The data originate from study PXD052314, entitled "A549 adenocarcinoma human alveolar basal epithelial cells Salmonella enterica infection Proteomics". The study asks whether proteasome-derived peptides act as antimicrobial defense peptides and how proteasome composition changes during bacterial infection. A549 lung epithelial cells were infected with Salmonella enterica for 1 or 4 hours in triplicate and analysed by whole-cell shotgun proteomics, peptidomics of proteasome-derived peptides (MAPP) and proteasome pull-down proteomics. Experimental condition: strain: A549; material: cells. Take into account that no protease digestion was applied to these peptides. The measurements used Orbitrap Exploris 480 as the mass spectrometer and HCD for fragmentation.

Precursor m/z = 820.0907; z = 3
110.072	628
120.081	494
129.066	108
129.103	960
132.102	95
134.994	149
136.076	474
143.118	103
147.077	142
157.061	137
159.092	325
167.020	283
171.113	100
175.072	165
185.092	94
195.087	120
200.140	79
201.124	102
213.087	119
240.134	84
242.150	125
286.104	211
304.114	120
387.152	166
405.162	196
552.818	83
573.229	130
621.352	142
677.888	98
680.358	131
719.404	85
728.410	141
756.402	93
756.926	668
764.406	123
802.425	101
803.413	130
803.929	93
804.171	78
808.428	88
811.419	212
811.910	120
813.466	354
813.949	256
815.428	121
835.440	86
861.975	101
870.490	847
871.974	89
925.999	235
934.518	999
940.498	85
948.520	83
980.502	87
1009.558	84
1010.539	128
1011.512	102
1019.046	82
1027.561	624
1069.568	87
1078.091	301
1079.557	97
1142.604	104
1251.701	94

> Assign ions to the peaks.
y7	764.406
y8 +A	835.440
y9 +L	948.520
y10^2 +R	552.818
y11^2 +H	621.352
y12^2 +L	677.888
y13^2 +T	728.410
y14^2 +G	756.926
y15^2 +L	813.466
y16^2 +N	870.490
y17^2 +Q	934.518
y18^2 +W	1027.561
y19^2 +T	1078.091
y20^2 +E	1142.604
b2 +SS	175.072
b3 +E	304.114
b4 +T	405.162
y2-H2O	171.113
y13-H2O^2	719.404
y16-NH3^2	861.975
y17-NH3^2	925.999
y18-NH3^2	1019.046
y19-NH3^2	1069.568
b2-H2O	157.061
b3-H2O	286.104
b4-H2O	387.152
b5-H2O	573.229
b14-H2O^2	803.413
a2	147.077
internal AG	129.066
immonium H	110.072
immonium Y	136.076
immonium W	159.092

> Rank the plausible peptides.
SSETWQNLGTLHRLAQAGYRAV
Confidence: very high
Also possible: -

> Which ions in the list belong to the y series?
y7, y8, y9, y10, y11, y12, y13, y14, y15, y16, y17, y18, y19 and y20.

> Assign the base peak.
m/z 934.518 represents y17^2, namely the last 17 residues (QNLGTLHRLAQAGYRAV), charge 2+.